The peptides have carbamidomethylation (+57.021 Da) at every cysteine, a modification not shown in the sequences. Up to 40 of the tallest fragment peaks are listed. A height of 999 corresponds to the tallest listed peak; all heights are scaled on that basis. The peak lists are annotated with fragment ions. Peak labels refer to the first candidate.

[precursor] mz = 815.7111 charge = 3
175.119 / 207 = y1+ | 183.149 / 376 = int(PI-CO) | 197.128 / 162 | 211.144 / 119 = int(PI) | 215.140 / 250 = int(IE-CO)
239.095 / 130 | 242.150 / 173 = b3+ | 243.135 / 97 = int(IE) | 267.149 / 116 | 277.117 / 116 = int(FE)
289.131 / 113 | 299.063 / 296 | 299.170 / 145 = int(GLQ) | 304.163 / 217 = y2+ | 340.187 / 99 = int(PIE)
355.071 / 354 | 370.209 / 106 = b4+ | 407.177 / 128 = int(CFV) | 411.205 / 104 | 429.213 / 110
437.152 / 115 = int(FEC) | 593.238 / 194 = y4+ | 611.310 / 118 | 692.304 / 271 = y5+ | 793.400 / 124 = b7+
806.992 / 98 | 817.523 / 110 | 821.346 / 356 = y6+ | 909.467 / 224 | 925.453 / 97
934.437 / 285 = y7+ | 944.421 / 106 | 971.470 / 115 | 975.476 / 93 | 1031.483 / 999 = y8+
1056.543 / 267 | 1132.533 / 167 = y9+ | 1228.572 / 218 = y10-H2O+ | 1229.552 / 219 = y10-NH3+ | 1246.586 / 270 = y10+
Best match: AGLQFFECFVNTPIEVCEER (99%)
Mods: only the fixed ones
Formula: C108H161N27O34S2
Theoretical neutral mass: 2444.1141 Da
Explained intensity: 67%
Bonds covered: 12 of 19
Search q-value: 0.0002

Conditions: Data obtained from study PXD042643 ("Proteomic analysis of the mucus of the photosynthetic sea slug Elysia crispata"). Sampled organism(s): Elysia crispata. Sample details: material: mucus; time: adult. Digestion of the proteins employed trypsin. Setup: Q Exactive, HCD.